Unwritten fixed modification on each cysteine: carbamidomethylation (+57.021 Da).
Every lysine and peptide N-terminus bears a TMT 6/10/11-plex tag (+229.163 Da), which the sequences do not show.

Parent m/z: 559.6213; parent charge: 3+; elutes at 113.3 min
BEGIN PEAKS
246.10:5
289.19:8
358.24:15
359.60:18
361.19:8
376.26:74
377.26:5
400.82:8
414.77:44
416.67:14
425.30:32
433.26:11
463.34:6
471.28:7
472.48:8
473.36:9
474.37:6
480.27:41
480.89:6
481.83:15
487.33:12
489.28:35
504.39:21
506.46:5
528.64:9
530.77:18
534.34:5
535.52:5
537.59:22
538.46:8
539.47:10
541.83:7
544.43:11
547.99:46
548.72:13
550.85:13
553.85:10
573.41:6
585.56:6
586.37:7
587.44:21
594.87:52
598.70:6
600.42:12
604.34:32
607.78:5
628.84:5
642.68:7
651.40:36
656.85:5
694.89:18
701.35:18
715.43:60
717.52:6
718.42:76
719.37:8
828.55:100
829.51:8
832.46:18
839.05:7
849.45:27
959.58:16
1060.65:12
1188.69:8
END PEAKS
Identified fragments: y2+ 289.19, y3+ 376.26, y4+ 489.28, y5+ 604.34, y6+ 718.42, y6++ 359.60, y7+ 849.45, y7++ 425.30, y8++ 481.83, y9++ 539.47, b2+ 487.33, b3+ 600.42, b4+ 715.43, b5+ 828.55, b5++ 414.77, b6+ 959.58, b6++ 480.27, b7++ 537.59, b8+ 1188.69, b8++ 594.87, b9++ 651.40, b10++ 694.89, y6-NH3+ 701.35, y7-NH3+ 832.46, y3-H2O+ or b4++ 358.24, parent-H2O+++ 553.85, y3+ iso1 377.26, y6+ iso1 719.37, b5+ iso1 829.51
Hits:
* EQLDIMNDLSNR: 99%
Calculated monoisotopic mass: 1675.8402 Da
Intensity explained: 71%
Backbone bonds with an ion: 9 of 11
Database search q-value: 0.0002
Protein match: Tripartite motif-containing protein 14 (TRIM14, Q14142)
Protein's organism: Homo sapiens
Neutral mass: 1675.842 Da

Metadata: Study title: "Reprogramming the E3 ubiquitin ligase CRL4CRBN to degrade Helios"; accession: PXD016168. The analysed material came from Homo sapiens. The study develops small-molecule molecular glues that reprogram the CRL4-CRBN E3 ligase to degrade the Treg transcription factor Helios. Global proteomics in Jurkat cells treated with DMSO (triplicate) or 1 µM of compound ALV1 or ALV2 for 4 hours assesses degradation selectivity, with all conditions multiplexed in one TMT 11-plex pool analysed as 24 fractions. Experimental condition: run type: fraction series; strain: Jurkat; material: cells; health: T-cell acute lymphoblastic leukemia cell line; time: 4 hours; tmt channels: vehicle (DMSO) x3, ALV1 1 µM, ALV2 1 µM; fraction: 15. Digestion protease: trypsin. The measurements used Orbitrap Fusion Lumos as the mass spectrometer and CID for fragmentation. Low-resolution MS/MS; allow 0.5 m/z on fragment masses.